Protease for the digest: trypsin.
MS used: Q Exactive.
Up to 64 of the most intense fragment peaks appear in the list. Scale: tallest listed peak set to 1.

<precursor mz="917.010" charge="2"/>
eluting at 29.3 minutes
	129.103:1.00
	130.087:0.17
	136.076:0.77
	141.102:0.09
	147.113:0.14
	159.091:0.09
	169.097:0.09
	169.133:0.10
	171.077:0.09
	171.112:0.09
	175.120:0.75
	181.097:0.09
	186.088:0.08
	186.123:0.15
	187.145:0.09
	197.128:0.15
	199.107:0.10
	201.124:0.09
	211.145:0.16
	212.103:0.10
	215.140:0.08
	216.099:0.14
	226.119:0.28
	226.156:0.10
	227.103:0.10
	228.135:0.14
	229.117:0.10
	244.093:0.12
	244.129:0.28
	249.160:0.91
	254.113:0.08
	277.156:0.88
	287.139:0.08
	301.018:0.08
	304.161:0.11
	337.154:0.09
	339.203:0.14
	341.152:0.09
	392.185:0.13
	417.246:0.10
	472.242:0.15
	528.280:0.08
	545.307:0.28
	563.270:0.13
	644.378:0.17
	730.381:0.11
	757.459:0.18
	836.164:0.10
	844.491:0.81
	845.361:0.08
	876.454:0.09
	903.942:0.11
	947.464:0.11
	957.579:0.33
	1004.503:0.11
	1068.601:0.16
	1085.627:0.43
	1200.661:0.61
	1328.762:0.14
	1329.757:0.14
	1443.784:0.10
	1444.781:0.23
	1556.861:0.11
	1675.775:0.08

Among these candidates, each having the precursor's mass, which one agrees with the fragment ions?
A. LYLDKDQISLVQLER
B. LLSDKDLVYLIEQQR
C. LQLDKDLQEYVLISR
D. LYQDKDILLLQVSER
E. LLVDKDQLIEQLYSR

Choose A, LYLDKDQISLVQLER. How many b and y ions match? 15 for A, 1 for B, 1 for C, 7 for D and 1 for E.

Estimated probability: 99%
Peaks accounted for: {"imm Y": 136.076, "y1": 175.120, "internal IS": 201.124, "internal DQ-CO": 216.099, "internal VQ": 228.135, "internal DQ": 244.093, "internal DK": 244.129, "a2": 249.160, "b2": 277.156, "y2-NH3": 287.139, "y2": 304.161, "internal YLD": 392.185, "y3": 417.246, "internal LDKD": 472.242, "y4-NH3": 528.280, "y4": 545.307, "y5": 644.378, "b6-H2O": 730.381, "y6": 757.459, "y7": 844.491, "b7": 876.454, "y8": 957.579, "y9-NH3": 1068.601, "y9": 1085.627, "y10": 1200.661, "y11": 1328.762, "y11 isotope": 1329.757, "y12": 1443.784, "y13": 1556.861}